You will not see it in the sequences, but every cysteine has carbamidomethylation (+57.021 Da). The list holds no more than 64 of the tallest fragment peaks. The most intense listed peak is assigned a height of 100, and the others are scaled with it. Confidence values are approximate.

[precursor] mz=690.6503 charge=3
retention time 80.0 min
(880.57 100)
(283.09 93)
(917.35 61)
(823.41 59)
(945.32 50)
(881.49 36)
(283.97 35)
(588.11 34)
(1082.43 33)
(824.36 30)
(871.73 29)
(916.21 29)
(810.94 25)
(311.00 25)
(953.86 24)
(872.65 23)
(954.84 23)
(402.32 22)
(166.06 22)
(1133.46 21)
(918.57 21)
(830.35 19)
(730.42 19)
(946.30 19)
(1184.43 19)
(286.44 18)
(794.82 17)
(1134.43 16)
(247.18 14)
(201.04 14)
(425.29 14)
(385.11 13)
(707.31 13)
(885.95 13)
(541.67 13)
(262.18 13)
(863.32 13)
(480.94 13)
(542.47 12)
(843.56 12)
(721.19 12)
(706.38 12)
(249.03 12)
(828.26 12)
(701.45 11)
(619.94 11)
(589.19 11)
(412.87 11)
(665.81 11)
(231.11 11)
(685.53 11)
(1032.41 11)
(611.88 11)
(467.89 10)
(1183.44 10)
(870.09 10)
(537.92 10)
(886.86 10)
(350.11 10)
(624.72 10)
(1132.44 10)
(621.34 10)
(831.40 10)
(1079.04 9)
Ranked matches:
  YFNGEEFTHDEIWGGLR, secure
Mods: none; Formula: C95H128N24O29; Explained intensity: 44%; Bond coverage: 13 of 16; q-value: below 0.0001; Source protein: Translation elongation factor G (HMPREF0389_01086, D6GQW0); Location: 213-229; Taxon: Filifactor alocis; Order not fixed by the main ion series: W13-G14, G15-R17
Identified fragments:
| m/z | ion |
|---|---|
| 283.09 | a2 |
| 311.00 | b2 |
| 385.11 | y4-NH3 |
| 541.67 | y9 2+ |
| 588.11 | y5 |
| 589.19 | y5 isotope |
| 665.81 | y11 2+ |
| 701.45 | y6 |
| 730.42 | y12 2+ |
| 794.82 | y13 2+ |
| 823.41 | y14 2+ |
| 830.35 | y7 |
| 831.40 | y7 isotope |
| 863.32 | b14 2+ |
| 880.57 | y15 2+ |
| 945.32 | y8 |
| 946.30 | y8 isotope |
| 953.86 | y16 2+ |
| 1082.43 | y9 |
| 1183.44 | y10 |

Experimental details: The sample derives from Filifactor alocis. Recorded for this sample: material: cells; medium: fastidious anaerobe agar; time: 3 days; extract: tryptic digest (PreOmics iST). Digestion enzyme: trypsin. Acquired on Orbitrap Fusion with HCD. Fragment m/z values are accurate only to about 0.5.